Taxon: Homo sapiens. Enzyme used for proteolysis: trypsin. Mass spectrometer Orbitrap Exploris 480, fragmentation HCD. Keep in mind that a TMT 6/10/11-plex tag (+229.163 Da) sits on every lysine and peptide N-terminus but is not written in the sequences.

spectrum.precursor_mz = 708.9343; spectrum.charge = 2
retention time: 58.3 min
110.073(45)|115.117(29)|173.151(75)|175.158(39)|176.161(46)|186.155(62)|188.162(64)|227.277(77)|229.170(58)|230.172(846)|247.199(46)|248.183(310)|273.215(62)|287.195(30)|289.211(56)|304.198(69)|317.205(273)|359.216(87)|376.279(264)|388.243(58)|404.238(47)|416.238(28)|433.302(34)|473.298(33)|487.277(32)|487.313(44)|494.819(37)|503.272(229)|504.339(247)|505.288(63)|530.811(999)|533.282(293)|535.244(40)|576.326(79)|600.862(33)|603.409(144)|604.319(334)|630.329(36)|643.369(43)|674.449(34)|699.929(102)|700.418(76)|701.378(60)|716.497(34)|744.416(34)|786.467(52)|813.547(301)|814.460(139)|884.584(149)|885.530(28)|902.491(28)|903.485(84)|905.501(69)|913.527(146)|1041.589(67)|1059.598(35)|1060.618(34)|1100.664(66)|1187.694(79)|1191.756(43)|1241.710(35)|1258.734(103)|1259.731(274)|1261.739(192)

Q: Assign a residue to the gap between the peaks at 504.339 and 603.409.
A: Here the gap is 99.070, a match for valine (V) with its residue mass of 99.068.

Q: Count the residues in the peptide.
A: It has 9 residues.

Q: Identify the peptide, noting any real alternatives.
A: SSEAPLVQK
Est. probability: 99%

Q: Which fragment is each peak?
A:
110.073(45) unknown|115.117(29) unknown|173.151(75) unknown|175.158(39) unknown|176.161(46) unknown|186.155(62) unknown|188.162(64) unknown|227.277(77) unknown|229.170(58) unknown|230.172(846) whole tag|247.199(46) unknown|248.183(310) unknown|273.215(62) unknown|287.195(30) unknown|289.211(56) a1|304.198(69) unknown|317.205(273) b1|359.216(87) unknown|376.279(264) y1|388.243(58) unknown|404.238(47) b2|416.238(28) unknown|433.302(34) unknown|473.298(33) unknown|487.277(32) unknown|487.313(44) y2-NH3|494.819(37) unknown|503.272(229) unknown|504.339(247) y2|505.288(63) a3|530.811(999) unknown|533.282(293) b3|535.244(40) unknown|576.326(79) a4|600.862(33) unknown|603.409(144) y3|604.319(334) b4|630.329(36) unknown|643.369(43) unknown|674.449(34) unknown|699.929(102) prec-H2O 2+|700.418(76) prec-NH3 2+|701.378(60) b5|716.497(34) y4|744.416(34) unknown|786.467(52) a6|813.547(301) y5|814.460(139) b6|884.584(149) y6|885.530(28) a7|902.491(28) unknown|903.485(84) unknown|905.501(69) unknown|913.527(146) b7|1041.589(67) b8|1059.598(35) unknown|1060.618(34) unknown|1100.664(66) y8|1187.694(79) unknown|1191.756(43) unknown|1241.710(35) unknown|1258.734(103) unknown|1259.731(274) unknown|1261.739(192) unknown

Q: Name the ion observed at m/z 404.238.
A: The annotation at m/z 404.238 is b2, which stands for the first 2 residues (SS), charge 1+.

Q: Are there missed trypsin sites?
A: Count: 0.

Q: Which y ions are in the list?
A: y1, y2, y3, y4, y5, y6 and y8.